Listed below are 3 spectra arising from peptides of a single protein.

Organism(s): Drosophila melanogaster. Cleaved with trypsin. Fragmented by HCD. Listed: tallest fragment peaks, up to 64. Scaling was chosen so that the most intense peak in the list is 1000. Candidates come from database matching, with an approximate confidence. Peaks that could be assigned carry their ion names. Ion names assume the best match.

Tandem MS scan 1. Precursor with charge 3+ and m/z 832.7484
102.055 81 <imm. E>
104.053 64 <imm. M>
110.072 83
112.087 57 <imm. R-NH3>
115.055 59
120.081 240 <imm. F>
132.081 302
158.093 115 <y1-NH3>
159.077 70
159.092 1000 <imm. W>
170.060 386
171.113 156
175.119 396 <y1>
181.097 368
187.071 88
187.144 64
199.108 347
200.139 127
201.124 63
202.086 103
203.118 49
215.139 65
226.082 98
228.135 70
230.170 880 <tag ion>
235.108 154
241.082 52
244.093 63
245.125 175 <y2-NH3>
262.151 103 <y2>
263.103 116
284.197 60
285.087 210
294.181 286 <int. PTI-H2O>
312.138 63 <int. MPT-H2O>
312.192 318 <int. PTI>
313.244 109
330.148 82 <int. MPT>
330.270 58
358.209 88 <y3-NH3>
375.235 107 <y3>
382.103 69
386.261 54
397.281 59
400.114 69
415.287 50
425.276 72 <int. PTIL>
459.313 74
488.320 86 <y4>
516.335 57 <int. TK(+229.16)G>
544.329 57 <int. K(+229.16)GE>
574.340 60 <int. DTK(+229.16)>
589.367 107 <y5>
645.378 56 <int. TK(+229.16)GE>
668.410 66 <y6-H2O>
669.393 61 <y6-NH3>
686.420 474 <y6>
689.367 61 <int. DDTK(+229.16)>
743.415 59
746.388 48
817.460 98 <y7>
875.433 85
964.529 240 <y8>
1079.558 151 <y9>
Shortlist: {"WDDTK(+229.16)GEENIDFMPTILSR": "very high, 99%"}

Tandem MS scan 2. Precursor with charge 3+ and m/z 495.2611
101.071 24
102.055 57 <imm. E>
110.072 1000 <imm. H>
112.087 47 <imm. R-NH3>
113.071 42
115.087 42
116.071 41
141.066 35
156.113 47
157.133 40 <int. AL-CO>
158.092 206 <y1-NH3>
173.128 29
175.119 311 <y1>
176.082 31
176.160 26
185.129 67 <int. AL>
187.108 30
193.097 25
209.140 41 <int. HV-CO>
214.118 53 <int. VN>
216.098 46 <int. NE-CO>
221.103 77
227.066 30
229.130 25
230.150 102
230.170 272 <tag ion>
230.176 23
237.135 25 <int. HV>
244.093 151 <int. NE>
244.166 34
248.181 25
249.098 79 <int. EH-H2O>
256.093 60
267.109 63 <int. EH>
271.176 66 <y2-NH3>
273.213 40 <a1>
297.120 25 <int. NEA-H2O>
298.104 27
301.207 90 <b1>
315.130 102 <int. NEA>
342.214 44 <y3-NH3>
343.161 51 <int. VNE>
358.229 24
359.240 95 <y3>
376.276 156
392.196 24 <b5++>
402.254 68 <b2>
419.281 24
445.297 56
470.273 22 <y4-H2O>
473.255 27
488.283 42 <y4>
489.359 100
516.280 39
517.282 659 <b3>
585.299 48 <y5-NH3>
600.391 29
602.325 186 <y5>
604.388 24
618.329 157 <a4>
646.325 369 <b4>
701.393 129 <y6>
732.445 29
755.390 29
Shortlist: {"(+229.16)-ATDEHVNEALR": "very high, 99%"}

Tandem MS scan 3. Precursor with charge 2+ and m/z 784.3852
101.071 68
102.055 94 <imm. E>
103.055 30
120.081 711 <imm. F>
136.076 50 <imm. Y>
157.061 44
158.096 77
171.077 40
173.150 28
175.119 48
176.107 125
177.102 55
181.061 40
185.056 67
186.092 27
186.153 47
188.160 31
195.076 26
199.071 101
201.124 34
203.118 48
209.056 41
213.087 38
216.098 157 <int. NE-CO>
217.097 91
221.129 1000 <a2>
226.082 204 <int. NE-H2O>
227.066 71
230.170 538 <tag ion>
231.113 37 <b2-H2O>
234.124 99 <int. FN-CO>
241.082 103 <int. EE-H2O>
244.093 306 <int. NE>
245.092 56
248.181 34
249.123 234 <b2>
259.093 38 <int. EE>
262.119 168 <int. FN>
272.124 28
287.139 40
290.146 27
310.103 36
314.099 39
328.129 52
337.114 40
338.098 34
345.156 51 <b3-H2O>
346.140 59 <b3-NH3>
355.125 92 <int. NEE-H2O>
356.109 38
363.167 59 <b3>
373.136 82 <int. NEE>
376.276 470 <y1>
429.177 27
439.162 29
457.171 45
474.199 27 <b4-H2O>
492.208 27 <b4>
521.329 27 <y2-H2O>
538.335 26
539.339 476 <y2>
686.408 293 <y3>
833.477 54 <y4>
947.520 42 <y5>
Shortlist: {"TFNEENFFYK(+229.16)": "very high, 99%"}

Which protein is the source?
DNA replication licensing factor Mcm5 (Mcm5, Q9VGW6).

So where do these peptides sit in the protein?
TFNEENFFYK (40-49), WDDTKGEENIDFMPTILSR (492-510), ATDEHVNEALR (631-641).

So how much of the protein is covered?
5% of the sequence (40 out of 733 residues).